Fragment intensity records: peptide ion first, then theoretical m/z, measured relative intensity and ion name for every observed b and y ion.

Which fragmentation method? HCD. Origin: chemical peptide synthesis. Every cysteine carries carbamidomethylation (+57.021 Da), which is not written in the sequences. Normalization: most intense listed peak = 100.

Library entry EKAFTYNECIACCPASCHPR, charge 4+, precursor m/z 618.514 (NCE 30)
175.12 : 4 y(1)
258.14 : 4 b(2)
272.17 : 29 y(2)
329.18 : 4 b(3)
364.17 : 2 y(6)^2
382.15 : 4 y(9)^3
405.83 : 5 y(10)^3
409.23 : 10 y(3)
412.70 : 26 y(7)^2
476.25 : 10 b(4)
492.23 : 8 b(8)^2
492.71 : 44 y(8)^2
569.26 : 13 y(4)
572.24 : 3 b(9)^2
572.73 : 42 y(9)^2
577.30 : 7 b(5)
608.24 : 89 y(10)^2
656.29 : 24 y(5)
664.79 : 39 y(11)^2
727.33 : 14 y(6)
740.36 : 10 b(6)
744.80 : 31 y(12)^2
809.32 : 12 y(13)^2
824.38 : 100 y(7)
854.40 : 8 b(7)
866.34 : 6 y(14)^2
983.45 : 9 b(8)
984.41 : 31 y(8)
1143.48 : 6 b(9)
1215.48 : 9 y(10)

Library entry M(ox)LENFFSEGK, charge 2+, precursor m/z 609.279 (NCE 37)
147.11 : 20 y(1)
204.13 : 97 y(2)
261.13 : 45 b(2)
333.18 : 32 y(3)
390.17 : 28 b(3)
420.21 : 100 y(4)
504.21 : 5 b(4)
567.28 : 61 y(5)
651.28 : 6 b(5)
714.35 : 33 y(6)
828.39 : 36 y(7)
957.43 : 38 y(8)
1070.52 : 9 y(9)

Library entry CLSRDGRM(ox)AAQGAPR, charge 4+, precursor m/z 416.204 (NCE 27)
136.59 : 4 y(2)^2
175.12 : 22 y(1)
272.17 : 73 y(2)
331.48 : 5 b(8)^3
343.21 : 11 y(3)
355.16 : 23 b(9)^3
378.84 : 14 b(10)^3
400.23 : 100 y(4)
421.53 : 9 b(11)^3
463.57 : 55 y(13)^3
496.72 : 3 b(8)^2
501.26 : 26 y(14)^3
515.76 : 5 y(10)^2
517.26 : 9 b(4)
528.29 : 25 y(5)
532.24 : 25 b(9)^2
567.76 : 76 b(10)^2
631.79 : 3 b(11)^2
660.30 : 33 b(12)^2

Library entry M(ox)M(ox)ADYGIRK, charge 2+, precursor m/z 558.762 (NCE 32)
147.11 : 39 y(1)
295.08 : 45 b(2)
303.21 : 16 y(2)
366.12 : 10 b(3)
473.32 : 40 y(4)
481.14 : 20 b(4)
636.38 : 65 y(5)
751.41 : 56 y(6)
822.45 : 100 y(7)
969.48 : 11 y(8)

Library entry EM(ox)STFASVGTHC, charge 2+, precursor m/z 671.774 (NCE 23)
179.05 : 3 y(1)
277.09 : 25 b(2)
316.11 : 9 y(2)
364.12 : 9 b(3)
417.16 : 6 y(3)
465.16 : 5 b(4)
474.18 : 72 y(4)
573.24 : 31 y(5)
660.28 : 88 y(6)
683.27 : 6 b(6)
731.31 : 100 y(7)
878.38 : 61 y(8)
979.43 : 23 y(9)
1066.46 : 62 y(10)

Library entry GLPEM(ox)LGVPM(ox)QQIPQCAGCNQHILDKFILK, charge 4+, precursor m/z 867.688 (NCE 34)
147.11 : 11 y(1)
171.11 : 5 b(2)
260.20 : 16 y(2)
268.17 : 5 b(3)
373.28 : 11 y(3)
397.21 : 2 b(4)
520.35 : 11 y(4)
544.24 : 20 b(5)
648.44 : 16 y(5)
657.33 : 12 b(6)
681.35 : 25 y(17)^3
714.35 : 7 b(7)
763.47 : 5 y(6)
793.43 : 8 y(13)^2
813.42 : 28 b(8)
828.95 : 5 y(14)^2
876.56 : 9 y(7)
885.78 : 11 y(22)^3
908.96 : 18 y(15)^2
972.99 : 8 y(16)^2
989.64 : 6 y(8)
1021.52 : 100 y(17)^2
1078.06 : 5 y(18)^2
1126.70 : 4 y(9)
1313.62 : 4 b(12)
1585.85 : 3 y(13)